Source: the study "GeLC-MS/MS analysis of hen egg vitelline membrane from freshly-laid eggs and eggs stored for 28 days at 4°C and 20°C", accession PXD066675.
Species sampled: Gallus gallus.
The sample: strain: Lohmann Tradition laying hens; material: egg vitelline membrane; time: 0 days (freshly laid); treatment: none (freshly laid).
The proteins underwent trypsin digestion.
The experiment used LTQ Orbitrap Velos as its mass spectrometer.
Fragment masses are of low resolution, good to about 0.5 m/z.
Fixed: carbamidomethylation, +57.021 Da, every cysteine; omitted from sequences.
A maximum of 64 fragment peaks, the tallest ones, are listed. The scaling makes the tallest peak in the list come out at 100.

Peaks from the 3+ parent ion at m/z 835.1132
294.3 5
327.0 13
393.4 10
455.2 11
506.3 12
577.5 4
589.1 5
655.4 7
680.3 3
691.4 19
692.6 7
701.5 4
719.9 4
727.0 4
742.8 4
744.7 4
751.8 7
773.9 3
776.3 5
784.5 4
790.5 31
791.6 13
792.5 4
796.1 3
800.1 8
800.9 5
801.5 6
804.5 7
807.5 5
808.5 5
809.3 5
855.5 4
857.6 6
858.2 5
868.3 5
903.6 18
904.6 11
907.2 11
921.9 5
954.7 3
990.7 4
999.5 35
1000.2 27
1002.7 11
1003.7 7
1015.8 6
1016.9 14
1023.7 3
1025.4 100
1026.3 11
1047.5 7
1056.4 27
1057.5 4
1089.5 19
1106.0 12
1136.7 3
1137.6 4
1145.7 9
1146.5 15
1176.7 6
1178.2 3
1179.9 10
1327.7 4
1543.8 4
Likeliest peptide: NVRQPSSVDSQTAMVLVNAIVFK (confidence 0.99)
Monoisotopic mass: 2502.3264 Da
Precursor error: -3.5 ppm
Intensity explained: 37%
Cleavages seen: 9 of 22
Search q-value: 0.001
Protein match: OVA (OVA, A0A2H4Y821)
Position in protein: 160-182
Precursor neutral mass: 2502.318 Da
Residues whose order the peaks leave open: N1-V2, R3-M14, F22-K23
Assignments: {"294.3": "y2", "393.4": "y3", "506.3": "y4", "577.5": "y5", "691.4": "y6", "790.5": "y7", "791.6": "y7 13C", "857.6": "b16 2+", "903.6": "y8", "904.6": "y8 13C", "907.2": "b17 2+", "999.5": "b19 2+", "1002.7": "y9", "1056.4": "b20 2+", "1106.0": "b21 2+", "1136.7": "y21-H2O 2+", "1145.7": "y21 2+"}